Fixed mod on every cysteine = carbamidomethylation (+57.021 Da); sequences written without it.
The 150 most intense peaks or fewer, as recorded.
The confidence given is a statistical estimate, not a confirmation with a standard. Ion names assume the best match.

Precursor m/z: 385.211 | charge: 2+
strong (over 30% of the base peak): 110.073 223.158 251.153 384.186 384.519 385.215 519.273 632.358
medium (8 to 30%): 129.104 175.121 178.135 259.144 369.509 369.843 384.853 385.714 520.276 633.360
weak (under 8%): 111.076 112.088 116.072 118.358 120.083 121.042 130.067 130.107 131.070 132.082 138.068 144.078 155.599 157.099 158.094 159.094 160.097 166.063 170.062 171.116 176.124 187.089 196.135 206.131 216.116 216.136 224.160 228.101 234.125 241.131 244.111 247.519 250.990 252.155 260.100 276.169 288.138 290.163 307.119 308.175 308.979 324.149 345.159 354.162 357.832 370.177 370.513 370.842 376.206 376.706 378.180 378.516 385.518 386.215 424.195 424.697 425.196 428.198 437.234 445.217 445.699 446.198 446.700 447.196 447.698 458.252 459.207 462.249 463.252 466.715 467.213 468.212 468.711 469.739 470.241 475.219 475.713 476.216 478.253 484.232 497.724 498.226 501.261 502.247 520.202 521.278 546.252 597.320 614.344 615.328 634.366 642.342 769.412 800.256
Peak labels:
mz,ion
175.121,y1
276.169,y2
462.249,y3
519.273,y4
632.358,y5
251.153,b2
308.175,b3
158.094,y1-NH3
259.144,y2-NH3
501.261,y4-H2O
502.247,y4-NH3
614.344,y5-H2O
615.328,y5-NH3
290.163,b3-H2O
223.158,a2
376.206,parent-H2O++
385.215,parent++
171.116,internal-LG
216.116,internal-GW-CO
244.111,internal-GW
288.138,internal-WT
345.159,internal-GWT
110.073,immonium H
112.088,immonium R-NH3
159.094,immonium W
111.076,immonium H 13C
160.097,immonium W 13C
176.124,y1 13C
224.160,a2 13C
252.155,b2 13C
376.706,parent-H2O++ 13C
385.714,parent++ 13C
386.215,parent++ 13C2
463.252,y3 13C
520.276,y4 13C
521.278,y4 13C2
633.360,y5 13C
634.366,y5 13C2
Likeliest peptide: HLGWTR
ID confidence: very high
Formula: C35H52N12O8
Monoisotopic mass: 768.4031 Da
Share of listed intensity explained: 68%
Protein: Interferon-induced helicase C domain-containing protein 1 (IFIH1, Q9BYX4)
Location: 72-77
Taxon: Homo sapiens
Measured neutral mass: 768.407 Da
Stretches of unproven order: none

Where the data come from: Biological source: Homo sapiens. Note that fragmentation was by HCD.